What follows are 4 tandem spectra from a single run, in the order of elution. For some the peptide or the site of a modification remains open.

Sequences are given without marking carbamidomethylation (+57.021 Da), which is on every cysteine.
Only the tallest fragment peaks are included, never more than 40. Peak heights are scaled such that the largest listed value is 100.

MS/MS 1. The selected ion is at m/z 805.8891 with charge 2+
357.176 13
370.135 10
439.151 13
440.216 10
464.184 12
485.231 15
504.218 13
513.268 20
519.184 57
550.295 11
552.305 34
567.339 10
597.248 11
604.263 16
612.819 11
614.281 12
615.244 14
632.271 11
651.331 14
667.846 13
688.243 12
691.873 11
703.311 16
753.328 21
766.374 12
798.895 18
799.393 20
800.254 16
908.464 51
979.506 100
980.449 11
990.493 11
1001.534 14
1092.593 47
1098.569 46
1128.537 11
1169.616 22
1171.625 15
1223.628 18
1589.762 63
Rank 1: SN(+0.98)GQMLAINEIYEK (prob. 85%)
Formula: C69H111N17O25S
Fragment ions:
979.506	y8
519.184	b5
908.464	y7
1092.593	y9
552.305	y4
1223.628	y10
703.311	b7
615.244	b6-NH3
357.176	int INE
667.846	y11-NH3²⁺
632.271	b6
370.135	b4-H2O

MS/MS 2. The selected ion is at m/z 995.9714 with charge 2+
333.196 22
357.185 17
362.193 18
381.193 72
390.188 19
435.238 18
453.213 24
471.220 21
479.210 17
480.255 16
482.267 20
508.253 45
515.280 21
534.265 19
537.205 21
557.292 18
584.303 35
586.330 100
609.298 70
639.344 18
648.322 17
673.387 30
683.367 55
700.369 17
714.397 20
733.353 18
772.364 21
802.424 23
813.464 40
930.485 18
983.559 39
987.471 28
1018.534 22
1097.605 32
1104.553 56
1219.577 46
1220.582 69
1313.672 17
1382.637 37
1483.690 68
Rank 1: GFGFVTYDSSQEVQN(+0.98)AIK (prob. 75%); alternatively GFGFVTYDSSQEVQ(+0.98)NAIK (prob. 10%)
Localization is not certain.
Fragment ions (best match):
609.298	b6
1220.582	y11 13C
1483.690	y13
1104.553	y10
1219.577	y11
508.253	b5
1382.637	y12
673.387	y6
802.424	y7
772.364	b7
930.485	y8
557.292	y5-NH3
479.210	int VTYD
480.255	a5

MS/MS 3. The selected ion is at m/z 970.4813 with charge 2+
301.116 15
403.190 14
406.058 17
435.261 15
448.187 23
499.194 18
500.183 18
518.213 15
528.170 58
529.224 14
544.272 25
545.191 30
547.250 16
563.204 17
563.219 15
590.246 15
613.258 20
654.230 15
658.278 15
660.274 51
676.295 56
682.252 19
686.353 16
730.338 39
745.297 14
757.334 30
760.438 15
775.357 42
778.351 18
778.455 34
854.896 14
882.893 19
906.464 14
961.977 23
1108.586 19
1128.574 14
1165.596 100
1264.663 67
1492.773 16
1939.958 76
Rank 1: EGNFDLVGNN(+0.98)TPVFFIR (prob. 55%); alternatively EGNFDLVGN(+0.98)NTPVFFIR (prob. 35%)
Localization is not certain.
Fragment ions (best match):
1165.596	y10
1939.958	precursor
1264.663	y11
676.295	b6
775.357	b7
778.455	y6
545.191	b5-H2O
448.187	b4
961.977	precursor-NH3²⁺
1108.586	y9
563.204	b5
1492.773	y13
301.116	b3
658.278	b6-H2O

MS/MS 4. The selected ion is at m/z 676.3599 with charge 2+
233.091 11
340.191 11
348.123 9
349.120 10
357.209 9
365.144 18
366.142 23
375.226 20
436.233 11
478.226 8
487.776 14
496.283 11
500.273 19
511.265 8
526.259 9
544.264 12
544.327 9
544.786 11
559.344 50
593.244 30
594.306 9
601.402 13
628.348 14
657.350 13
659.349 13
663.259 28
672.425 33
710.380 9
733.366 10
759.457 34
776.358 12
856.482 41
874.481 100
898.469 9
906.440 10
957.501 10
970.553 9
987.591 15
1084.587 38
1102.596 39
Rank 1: NLDLDSIIAEVK plus a sodium ion in place of a proton (+21.982 Da), site not determined (prob. 90%)
Fragment ions:
874.481	y8
559.344	y5
856.482	y8-H2O
759.457	y7
672.425	y6
593.244	b5
663.259	b6-NH3
375.226	y3
365.144	b3
987.591	y9
776.358	b7-NH3
906.440	b8
348.123	b3-NH3
970.553	y9-NH3
357.209	y3-H2O
478.226	b4

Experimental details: Biological source: Arabidopsis thaliana. Sample details: material: flower buds; genotype: pPCNA1-PCNA1-TagRFP expressing; treatment: pull-down with RFP-Trap; extract: formaldehyde cross-linked RFP-Trap immunoprecipitate. Proteins were cut into peptides with trypsin. MS/MS acquired on timsTOF Pro 2.